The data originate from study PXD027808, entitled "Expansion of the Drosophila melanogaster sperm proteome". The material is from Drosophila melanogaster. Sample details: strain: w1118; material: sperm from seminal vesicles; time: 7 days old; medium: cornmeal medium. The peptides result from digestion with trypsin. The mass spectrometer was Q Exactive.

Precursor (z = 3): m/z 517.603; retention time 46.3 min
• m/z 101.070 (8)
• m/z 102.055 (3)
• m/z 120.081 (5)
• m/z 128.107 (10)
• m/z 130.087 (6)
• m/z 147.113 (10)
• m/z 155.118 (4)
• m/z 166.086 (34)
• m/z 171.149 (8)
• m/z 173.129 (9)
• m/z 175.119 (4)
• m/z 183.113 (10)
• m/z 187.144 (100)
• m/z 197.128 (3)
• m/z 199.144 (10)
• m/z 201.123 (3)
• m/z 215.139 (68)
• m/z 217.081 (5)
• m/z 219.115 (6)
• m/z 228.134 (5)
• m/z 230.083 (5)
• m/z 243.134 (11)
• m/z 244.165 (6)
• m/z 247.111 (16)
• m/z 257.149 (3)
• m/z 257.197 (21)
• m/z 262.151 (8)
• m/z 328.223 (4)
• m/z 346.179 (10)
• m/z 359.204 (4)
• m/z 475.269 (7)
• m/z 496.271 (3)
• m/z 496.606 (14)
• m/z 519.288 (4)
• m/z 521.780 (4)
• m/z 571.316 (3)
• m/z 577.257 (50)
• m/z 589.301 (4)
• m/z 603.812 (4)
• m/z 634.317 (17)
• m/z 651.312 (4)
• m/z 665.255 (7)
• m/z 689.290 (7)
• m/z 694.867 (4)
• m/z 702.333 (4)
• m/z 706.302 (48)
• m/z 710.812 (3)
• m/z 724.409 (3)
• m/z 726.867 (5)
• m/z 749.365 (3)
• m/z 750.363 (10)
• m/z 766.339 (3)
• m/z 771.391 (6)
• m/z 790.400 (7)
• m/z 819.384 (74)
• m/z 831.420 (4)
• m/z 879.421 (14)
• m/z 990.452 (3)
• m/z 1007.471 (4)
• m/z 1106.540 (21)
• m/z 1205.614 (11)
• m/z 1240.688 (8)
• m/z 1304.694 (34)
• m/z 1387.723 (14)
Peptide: VM[Oxidation]VVVQIDKM[Oxidation]NDK
Reliability: 0.99
Elemental formula: C65H115N17O22S2
Matched intensity: 23%
Bonds covered: 8 of 12
Source protein: Dynein axonemal heavy chain 7 (Dhc36C, A0A6H2EJG3)
Protein positions: 1019-1031
Neutral mass: 1549.787 Da
Residues the ladder does not order: V1-M2, K9-D12
Assignments: immonium Q at 101.070, y_1-NH3 at 130.087, y_1 at 147.113, b_2-CH4SO at 183.113, a_2 at 219.115, b_2 at 247.111, b_3 at 346.179, p-CH4SO+++ at 496.271, y_5 at 651.312, y_6 at 766.339, y_7 at 879.421, y_8-NH3 at 990.452, y_8 at 1007.471, y_9 at 1106.540, y_10 at 1205.614, y_11-CH4SO at 1240.688, y_11 at 1304.694, y_12-CH4SO at 1387.723
Likely co-fragmented peptide: TLLEGEESR [z=2] - y_1 at 175.119, b_2 at 215.139, y_2 at 262.151, b_3 at 328.223, y_5 at 577.257, y_6 at 706.302, y_7 at 819.384